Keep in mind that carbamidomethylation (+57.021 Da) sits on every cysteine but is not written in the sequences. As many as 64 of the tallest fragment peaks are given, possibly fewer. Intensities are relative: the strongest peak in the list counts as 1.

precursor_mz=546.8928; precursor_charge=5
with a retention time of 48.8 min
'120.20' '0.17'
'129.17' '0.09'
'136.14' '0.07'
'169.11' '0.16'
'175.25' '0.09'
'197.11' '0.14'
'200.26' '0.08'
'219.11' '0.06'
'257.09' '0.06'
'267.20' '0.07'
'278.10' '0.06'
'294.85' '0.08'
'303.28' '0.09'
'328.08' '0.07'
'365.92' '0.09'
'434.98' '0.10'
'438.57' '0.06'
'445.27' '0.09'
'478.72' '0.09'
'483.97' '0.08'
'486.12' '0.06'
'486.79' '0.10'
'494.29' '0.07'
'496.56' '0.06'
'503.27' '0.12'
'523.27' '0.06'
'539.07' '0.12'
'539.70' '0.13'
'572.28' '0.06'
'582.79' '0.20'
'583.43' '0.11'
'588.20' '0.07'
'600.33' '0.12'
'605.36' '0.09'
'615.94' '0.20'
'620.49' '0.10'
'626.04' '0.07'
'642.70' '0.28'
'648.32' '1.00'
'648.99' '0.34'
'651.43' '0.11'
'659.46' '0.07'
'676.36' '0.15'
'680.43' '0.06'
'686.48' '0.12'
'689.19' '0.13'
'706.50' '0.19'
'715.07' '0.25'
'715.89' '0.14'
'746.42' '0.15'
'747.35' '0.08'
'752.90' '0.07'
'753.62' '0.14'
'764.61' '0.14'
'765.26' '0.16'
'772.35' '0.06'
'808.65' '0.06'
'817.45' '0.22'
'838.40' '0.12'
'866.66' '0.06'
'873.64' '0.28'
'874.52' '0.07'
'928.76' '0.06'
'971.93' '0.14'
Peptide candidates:
* NYAQQALPVLQQHYAHAQRLPGAR (0.99)
PTMs: none | Intensity explained: 40% | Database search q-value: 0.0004 | Protein's organism: Methylorubrum extorquens | Precursor neutral mass: 2729.428 Da | Residues whose order the peaks leave open: N1-Y2, A3-Q5, P8-V9, L10-Q11, A17-R19, L20-P21, G22-A23
Explained peaks:
'120.20' '0.17' ?
'129.17' '0.09' ?
'136.14' '0.07' imm(Y)
'169.11' '0.16' ?
'175.25' '0.09' y_1
'197.11' '0.14' ?
'200.26' '0.08' ?
'219.11' '0.06' ?
'257.09' '0.06' y_5++
'267.20' '0.07' ?
'278.10' '0.06' b_2
'294.85' '0.08' ?
'303.28' '0.09' y_3
'328.08' '0.07' ?
'365.92' '0.09' ?
'434.98' '0.10' y_8++
'438.57' '0.06' ?
'445.27' '0.09' ?
'478.72' '0.09' ?
'483.97' '0.08' ?
'486.12' '0.06' ?
'486.79' '0.10' ?
'494.29' '0.07' ?
'496.56' '0.06' ?
'503.27' '0.12' y_9++
'523.27' '0.06' ?
'539.07' '0.12' y_10++
'539.70' '0.13' ?
'572.28' '0.06' ?
'582.79' '0.20' y_15+++
'583.43' '0.11' ?
'588.20' '0.07' b_5-NH3
'600.33' '0.12' ?
'605.36' '0.09' b_5
'615.94' '0.20' ?
'620.49' '0.10' y_11++
'626.04' '0.07' ?
'642.70' '0.28' ?
'648.32' '1.00' y_17+++
'648.99' '0.34' ?
'651.43' '0.11' y_6-H2O
'659.46' '0.07' ?
'676.36' '0.15' b_6
'680.43' '0.06' ?
'686.48' '0.12' ?
'689.19' '0.13' y_12++
'706.50' '0.19' ?
'715.07' '0.25' ?
'715.89' '0.14' ?
'746.42' '0.15' b_13++
'747.35' '0.08' ?
'752.90' '0.07' y_13++
'753.62' '0.14' ?
'764.61' '0.14' ?
'765.26' '0.16' ?
'772.35' '0.06' b_7-NH3
'808.65' '0.06' ?
'817.45' '0.22' ?
'838.40' '0.12' ?
'866.66' '0.06' ?
'873.64' '0.28' y_15++
'874.52' '0.07' ?
'928.76' '0.06' ?
'971.93' '0.14' y_17++

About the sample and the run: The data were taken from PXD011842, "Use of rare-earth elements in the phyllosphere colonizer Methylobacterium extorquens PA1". The sample was sourced from Methylorubrum extorquens PA1. Conditions of this sample: strain: PA1; material: bacterial cells. The digesting enzyme was trypsin. Instrument: Orbitrap Fusion, HCD. Low-resolution MS/MS; allow 0.5 m/z on fragment masses.